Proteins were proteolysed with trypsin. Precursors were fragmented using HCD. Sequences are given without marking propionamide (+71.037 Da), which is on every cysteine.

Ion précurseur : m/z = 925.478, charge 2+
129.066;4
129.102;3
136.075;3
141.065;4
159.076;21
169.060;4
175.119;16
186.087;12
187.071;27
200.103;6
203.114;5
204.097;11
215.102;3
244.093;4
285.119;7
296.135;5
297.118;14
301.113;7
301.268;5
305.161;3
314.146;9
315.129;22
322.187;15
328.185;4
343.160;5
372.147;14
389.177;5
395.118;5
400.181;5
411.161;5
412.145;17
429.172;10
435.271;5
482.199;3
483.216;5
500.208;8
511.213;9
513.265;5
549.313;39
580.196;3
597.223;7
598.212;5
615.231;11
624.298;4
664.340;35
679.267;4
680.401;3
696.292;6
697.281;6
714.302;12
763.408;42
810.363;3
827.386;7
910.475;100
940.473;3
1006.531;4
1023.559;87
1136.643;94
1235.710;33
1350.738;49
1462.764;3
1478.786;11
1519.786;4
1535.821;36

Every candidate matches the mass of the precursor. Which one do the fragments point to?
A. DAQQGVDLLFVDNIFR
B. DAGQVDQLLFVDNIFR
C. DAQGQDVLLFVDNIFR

It is C, DAQGQDVLLFVDNIFR. Matched b and y ions per candidate: 17 for A, 16 for B and 21 for C.

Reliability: high
Fragment assignments: 910.475: y7, 1136.643: y9, 1023.559: y8, 1350.738: y11, 763.408: y6, 549.313: y4, 1535.821: y13, 664.340: y5, 1235.710: y10, 187.071: b2, 315.129: b3, 159.076: a2, 175.119: y1, 322.187: y2, 297.118: b3-H2O, 372.147: b4, 186.087: int. QG, 714.302: b7, 1478.786: y12, 615.231: b6, 429.172: int. QGQD, 314.146: int. QGQ, 500.208: b5, 597.223: b6-H2O, 301.113: int. GQD, 827.386: b8, 696.292: b7-H2O, 200.103: int. AQ, 697.281: b7-NH3, 400.181: int. GQDV, 598.212: b6-NH3, 343.160: int. QDV, 435.271: y3, 328.185: int. DVL, 169.060: b2-H2O, 244.093: int. QD, 1006.531: y8-NH3, 810.363: b8-NH3, 940.473: b9, 215.102: int. DV, 482.199: b5-H2O, 305.161: y2-NH3